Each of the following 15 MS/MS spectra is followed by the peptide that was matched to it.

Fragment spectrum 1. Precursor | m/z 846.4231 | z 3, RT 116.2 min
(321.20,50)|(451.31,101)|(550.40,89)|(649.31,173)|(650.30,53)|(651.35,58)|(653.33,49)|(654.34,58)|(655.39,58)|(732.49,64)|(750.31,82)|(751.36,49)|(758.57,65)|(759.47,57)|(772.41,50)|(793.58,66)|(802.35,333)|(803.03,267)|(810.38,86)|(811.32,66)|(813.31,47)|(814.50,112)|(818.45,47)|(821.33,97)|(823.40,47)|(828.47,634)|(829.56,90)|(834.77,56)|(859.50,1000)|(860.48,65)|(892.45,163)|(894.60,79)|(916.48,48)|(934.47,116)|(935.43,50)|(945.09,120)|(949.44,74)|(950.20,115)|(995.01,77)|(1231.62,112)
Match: [+304.2071]-AVAWC[+57.0215]PWQSNVLATGGGTSDR, probability 0.90
What each peak is:
802.35 b11^2+
649.31 y7
892.45 b5
945.09 b14^2+
934.47 y10
814.50 y16-18^2+
821.33 y9
750.31 y8
793.58 b11-18^2+
732.49 b4
650.30 y7 13C
935.43 y10 13C
751.36 y8 13C
916.48 y10-18
823.40 y16^2+

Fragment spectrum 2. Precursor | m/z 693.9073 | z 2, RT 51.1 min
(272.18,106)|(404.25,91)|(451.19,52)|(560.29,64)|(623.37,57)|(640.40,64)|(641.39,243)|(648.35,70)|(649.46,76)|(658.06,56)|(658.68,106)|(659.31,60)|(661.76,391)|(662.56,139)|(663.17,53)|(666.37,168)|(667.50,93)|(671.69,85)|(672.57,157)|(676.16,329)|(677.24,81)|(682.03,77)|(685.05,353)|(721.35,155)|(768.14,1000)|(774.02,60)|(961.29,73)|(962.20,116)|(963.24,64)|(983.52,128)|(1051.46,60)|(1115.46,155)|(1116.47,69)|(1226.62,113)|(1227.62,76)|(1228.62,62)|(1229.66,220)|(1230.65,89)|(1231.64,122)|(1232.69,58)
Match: [+304.2071]-VTTDQSK[+304.2071], probability 0.90
What each peak is:
685.05 parent-18^2+
666.37 y3
721.35 b4
983.52 y6
667.50 y3 13C
404.25 b1
649.46 y3-17
648.35 y3-18
451.19 y1

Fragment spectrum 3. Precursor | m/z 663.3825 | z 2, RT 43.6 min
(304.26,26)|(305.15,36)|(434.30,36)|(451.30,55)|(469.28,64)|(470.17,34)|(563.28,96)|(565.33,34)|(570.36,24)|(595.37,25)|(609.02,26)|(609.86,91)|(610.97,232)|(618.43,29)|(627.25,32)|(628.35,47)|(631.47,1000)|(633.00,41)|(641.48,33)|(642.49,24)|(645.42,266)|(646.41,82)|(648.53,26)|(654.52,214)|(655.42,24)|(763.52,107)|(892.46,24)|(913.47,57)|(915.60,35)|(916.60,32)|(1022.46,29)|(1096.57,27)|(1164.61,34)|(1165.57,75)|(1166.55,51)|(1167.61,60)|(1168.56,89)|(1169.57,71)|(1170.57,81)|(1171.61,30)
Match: [+304.2071]-EEPASGK[+304.2071], probability 0.90
What each peak is:
654.52 parent-18^2+
763.52 y5
563.28 b2
451.30 y1
648.53 y4-18
595.37 y3
892.46 y6

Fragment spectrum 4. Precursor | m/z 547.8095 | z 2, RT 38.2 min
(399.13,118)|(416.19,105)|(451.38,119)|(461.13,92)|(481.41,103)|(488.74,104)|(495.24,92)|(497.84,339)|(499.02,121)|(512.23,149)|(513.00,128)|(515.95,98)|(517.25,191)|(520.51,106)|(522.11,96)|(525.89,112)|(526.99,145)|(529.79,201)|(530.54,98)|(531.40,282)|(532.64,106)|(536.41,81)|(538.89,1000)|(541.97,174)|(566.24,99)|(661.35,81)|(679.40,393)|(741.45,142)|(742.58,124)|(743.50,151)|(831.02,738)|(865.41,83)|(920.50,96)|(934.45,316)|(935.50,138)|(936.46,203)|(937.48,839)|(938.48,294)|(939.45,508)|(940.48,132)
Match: [+304.2071]-SSSLPSGR, probability 0.90
What each peak is:
538.89 parent-18^2+
679.40 b4
451.38 a2
416.19 y4
566.24 b3
920.50 b7
461.13 b2-18
661.35 b4-18

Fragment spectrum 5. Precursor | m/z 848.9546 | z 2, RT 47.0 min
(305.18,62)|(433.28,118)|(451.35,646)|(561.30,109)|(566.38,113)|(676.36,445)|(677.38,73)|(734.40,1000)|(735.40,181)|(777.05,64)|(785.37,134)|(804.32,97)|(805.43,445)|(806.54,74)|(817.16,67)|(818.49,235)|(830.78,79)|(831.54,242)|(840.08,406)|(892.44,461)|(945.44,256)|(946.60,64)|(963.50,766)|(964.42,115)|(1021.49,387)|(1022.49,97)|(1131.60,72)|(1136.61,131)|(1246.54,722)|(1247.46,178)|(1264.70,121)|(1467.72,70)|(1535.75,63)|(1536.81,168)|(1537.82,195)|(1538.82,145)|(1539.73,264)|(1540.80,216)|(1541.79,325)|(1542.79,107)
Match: [+304.2071]-QQDESAPADK[+304.2071], probability 0.99
What each peak is:
734.40 y4
963.50 b6
1246.54 b9
451.35 y1
892.44 y6 or b5
805.43 y5 or b4
676.36 b3
840.08 parent-18^2+
1021.49 y7
945.44 b6-18
735.40 y4 13C
1247.46 b9 13C
1136.61 y8
1264.70 y9
433.28 b1
964.42 b6 13C
566.38 y2
561.30 b2
1022.49 y7 13C
677.38 b3 13C
1131.60 b8

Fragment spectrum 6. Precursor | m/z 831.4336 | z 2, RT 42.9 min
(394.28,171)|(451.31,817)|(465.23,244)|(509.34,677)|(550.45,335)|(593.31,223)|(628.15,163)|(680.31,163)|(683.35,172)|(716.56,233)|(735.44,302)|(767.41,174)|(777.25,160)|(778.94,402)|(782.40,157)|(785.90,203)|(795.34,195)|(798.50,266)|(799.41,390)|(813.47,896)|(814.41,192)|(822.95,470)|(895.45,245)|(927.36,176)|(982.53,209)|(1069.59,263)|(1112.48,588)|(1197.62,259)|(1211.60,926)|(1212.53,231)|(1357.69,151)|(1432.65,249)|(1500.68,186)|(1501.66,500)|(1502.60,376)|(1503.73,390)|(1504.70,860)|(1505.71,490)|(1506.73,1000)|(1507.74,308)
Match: [+304.2071]-C[+57.0215]QSSC[+57.0215]GQVK[+304.2071], probability 0.99
What each peak is:
1211.60 b8
451.31 y1
1112.48 b7
550.45 y2
735.44 y4
1069.59 y7
1197.62 y8
895.45 y5
465.23 b1
1212.53 b8 13C
593.31 b2
982.53 y6
927.36 b5
767.41 b4
680.31 b3

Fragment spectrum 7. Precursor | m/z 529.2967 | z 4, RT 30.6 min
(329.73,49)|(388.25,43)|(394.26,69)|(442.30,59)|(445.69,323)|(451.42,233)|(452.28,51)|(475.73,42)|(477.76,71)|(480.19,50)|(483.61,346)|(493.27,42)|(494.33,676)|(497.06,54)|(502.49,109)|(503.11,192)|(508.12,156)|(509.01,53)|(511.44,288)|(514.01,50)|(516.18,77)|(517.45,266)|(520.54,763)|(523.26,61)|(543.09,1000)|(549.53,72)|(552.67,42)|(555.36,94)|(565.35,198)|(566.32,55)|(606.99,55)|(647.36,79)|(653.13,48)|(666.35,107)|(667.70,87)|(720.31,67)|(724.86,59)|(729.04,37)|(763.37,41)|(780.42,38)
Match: [+304.2071]-HSEEDK[+304.2071]NTNK[+304.2071], probability 0.99
What each peak is:
483.61 b7^3+
445.69 b6^3+
511.44 b2-18 or b8-18^3+
517.45 b8^3+
451.42 y1
565.35 y2
666.35 y3
555.36 b9^3+
667.70 b6^2+
442.30 b1
724.86 b7^2+
606.99 y5^2+
566.32 y2 13C
452.28 y1 13C
780.42 y4
729.04 y7^2+

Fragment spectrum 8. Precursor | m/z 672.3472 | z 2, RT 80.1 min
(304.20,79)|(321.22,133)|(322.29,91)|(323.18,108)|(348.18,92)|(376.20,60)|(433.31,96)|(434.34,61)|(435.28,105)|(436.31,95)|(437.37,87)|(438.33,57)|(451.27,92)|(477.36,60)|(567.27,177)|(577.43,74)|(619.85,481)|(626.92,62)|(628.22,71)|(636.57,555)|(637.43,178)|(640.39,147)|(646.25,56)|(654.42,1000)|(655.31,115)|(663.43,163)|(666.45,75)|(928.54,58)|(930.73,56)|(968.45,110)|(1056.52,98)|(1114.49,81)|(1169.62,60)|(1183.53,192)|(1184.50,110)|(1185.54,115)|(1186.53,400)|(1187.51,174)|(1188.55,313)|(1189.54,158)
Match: [+304.2071]-AGFC[+57.0215]C[+57.0215]GVIR, probability 0.90
What each peak is:
663.43 parent-18^2+
968.45 y8
1056.52 b7
433.31 b2
348.18 a1
376.20 b1
1169.62 b8

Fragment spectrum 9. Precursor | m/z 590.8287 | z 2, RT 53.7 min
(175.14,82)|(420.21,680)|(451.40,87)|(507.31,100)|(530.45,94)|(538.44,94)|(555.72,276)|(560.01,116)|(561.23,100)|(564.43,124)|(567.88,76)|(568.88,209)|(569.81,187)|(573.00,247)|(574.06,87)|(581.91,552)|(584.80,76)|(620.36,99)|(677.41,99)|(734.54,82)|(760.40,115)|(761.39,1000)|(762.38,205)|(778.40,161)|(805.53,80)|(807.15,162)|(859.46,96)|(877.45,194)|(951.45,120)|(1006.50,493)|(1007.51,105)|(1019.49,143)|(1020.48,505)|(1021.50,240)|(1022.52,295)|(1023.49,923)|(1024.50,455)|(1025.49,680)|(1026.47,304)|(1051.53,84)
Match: [+304.2071]-DSLGTVER, probability 0.99
What each peak is:
761.39 y7
420.21 b1
581.91 parent-18^2+
1006.50 b7
762.38 y7 13C
877.45 b6
778.40 b5
760.40 b5-18
1007.51 b7 13C
507.31 b2
561.23 y5
677.41 b4
620.36 b3
859.46 b6-18
175.14 y1

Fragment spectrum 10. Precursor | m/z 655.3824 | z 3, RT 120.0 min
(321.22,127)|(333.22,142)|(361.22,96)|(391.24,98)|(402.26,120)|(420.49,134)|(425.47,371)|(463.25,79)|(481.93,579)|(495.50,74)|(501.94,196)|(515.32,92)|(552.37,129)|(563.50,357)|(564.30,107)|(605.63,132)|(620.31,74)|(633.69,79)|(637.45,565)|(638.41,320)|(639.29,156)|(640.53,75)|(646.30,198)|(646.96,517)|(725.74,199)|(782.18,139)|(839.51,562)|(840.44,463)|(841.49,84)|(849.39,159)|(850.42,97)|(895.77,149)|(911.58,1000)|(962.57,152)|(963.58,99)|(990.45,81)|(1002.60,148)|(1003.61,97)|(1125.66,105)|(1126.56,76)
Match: [+304.2071]-GVLM[+15.9949]AGLYPNLIQVR, probability 0.90
What each peak is:
481.93 b7^2+
839.51 y7
425.47 b6^2+
563.50 b8^2+
725.74 b11^2+
501.94 y8^2+
849.39 b6
962.57 b7
895.77 b14^2+
1002.60 y8
782.18 b12^2+
420.49 y7^2+
402.26 y3
1125.66 b8
963.58 b7 13C
1003.61 y8 13C
850.42 b6 13C
361.22 b4^2+
515.32 y4
1126.56 b8 13C

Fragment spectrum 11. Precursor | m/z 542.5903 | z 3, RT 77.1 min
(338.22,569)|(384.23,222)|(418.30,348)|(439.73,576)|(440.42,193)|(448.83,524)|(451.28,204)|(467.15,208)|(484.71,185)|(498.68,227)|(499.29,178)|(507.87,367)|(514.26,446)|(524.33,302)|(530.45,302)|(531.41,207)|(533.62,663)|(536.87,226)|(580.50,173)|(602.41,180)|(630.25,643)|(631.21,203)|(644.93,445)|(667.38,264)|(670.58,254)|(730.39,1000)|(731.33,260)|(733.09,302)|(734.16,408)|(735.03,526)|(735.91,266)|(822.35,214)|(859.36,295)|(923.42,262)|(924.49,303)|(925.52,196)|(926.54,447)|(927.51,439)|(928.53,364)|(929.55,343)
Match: [+304.2071]-YFDEHYEYR, probability 0.99
What each peak is:
730.39 b3
630.25 y4
338.22 y2
448.83 y6^2+
644.93 b7^2+
859.36 b4
731.33 b3 13C
498.68 b5^2+
536.87 parent-18^3+
384.23 y5^2+
467.15 y3
631.21 y4 13C
580.50 b6^2+

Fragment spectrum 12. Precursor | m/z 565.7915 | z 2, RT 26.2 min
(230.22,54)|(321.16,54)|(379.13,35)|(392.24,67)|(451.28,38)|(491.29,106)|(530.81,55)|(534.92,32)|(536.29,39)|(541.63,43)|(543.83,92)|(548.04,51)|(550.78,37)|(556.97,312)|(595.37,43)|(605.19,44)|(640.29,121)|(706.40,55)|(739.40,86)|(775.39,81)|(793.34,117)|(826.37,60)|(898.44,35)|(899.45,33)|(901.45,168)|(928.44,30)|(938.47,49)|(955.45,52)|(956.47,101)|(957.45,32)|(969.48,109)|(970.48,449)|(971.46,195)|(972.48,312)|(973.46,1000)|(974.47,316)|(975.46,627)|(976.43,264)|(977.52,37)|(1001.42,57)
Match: [+304.2071]-GENTSYR, probability 0.90
What each peak is:
556.97 parent-18^2+
640.29 y5
793.34 b5
491.29 b2
956.47 b6
775.39 b5-18
706.40 b4
321.16 y2-17
938.47 b6-18
605.19 b3
957.45 b6 13C
928.44 a6

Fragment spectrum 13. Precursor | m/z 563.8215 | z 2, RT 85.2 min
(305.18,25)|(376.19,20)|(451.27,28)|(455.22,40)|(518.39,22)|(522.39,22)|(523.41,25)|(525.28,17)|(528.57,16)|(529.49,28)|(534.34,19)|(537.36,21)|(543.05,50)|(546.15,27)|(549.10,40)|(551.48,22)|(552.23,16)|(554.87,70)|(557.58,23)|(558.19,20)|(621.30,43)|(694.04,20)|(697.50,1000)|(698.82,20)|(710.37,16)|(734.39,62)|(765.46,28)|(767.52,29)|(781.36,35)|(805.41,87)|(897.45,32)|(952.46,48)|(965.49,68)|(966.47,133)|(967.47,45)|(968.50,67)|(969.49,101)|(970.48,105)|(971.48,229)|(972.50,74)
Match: [+304.2071]-GC[+57.0215]VLAFR, probability 0.90
What each peak is:
805.41 b5
554.87 parent-18^2+
734.39 b4
952.46 b6
621.30 b3
765.46 y6
305.18 y2-17
376.19 y3-17

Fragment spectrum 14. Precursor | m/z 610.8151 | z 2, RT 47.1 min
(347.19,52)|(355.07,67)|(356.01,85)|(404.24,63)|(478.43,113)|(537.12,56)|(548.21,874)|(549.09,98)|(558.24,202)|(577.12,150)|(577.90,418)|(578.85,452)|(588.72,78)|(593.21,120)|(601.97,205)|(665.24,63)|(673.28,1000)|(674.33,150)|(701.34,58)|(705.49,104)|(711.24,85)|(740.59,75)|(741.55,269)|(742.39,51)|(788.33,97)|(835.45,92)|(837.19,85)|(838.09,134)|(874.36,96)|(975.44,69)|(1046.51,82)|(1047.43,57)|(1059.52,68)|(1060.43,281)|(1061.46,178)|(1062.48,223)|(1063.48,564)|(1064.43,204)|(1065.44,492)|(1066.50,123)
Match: [+304.2071]-QDYYTAR, probability 0.98
What each peak is:
673.28 y5
548.21 b2
601.97 parent-18^2+
674.33 y5 13C
549.09 b2 13C
788.33 y6
874.36 b4
711.24 b3
1046.51 b6
975.44 b5
1047.43 b6 13C
347.19 y3

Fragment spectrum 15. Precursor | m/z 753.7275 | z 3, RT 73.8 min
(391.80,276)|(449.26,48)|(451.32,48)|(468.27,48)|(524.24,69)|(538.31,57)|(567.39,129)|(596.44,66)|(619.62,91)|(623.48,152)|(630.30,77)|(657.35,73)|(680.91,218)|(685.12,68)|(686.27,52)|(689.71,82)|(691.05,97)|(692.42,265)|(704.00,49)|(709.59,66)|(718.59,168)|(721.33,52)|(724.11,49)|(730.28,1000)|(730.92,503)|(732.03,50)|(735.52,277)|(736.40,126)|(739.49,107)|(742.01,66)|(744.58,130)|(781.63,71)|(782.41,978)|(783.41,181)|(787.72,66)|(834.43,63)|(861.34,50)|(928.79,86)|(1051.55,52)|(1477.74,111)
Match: [+304.2071]-AAEEEPSTSATVPM[+15.9949]SK[+304.2071], probability 0.90
What each peak is:
730.28 b12-18^2+
782.41 y4
391.80 y4^2+
680.91 b11-18^2+
783.41 y4 13C
1477.74 b12
739.49 b12^2+
689.71 b11^2+
630.30 b10-18^2+
834.43 b5
538.31 y2
861.34 b14^2+
451.32 y1

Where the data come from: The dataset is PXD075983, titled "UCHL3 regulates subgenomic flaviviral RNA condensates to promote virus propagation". The sample material stems from Homo sapiens. The study asks which host proteins associate with Zika virus subgenomic flaviviral RNA (sfRNA) during infection. HEK293 cells expressing a BoxB-tagged sfRNA or a control RNA motif together with the BASU biotin ligase were infected with Zika virus or mock-infected, and biotinylated proteins were captured on streptavidin and quantified by isobaric-labelled LC-MS/MS. Experimental condition: strain: HEK293; material: streptavidin pulldown of cell lysate; extract: biotinylated proteins (BASU proximity labelling, streptavidin enrichment); mixed conditions: ZIKV sfRNA-BoxB or control RNA motif, Zika virus or mock infection. The peptides come from proteins digested with trypsin. Instrument and fragmentation method: Q Exactive HF, CID. The fragment scans are low resolution (about ±0.5 m/z).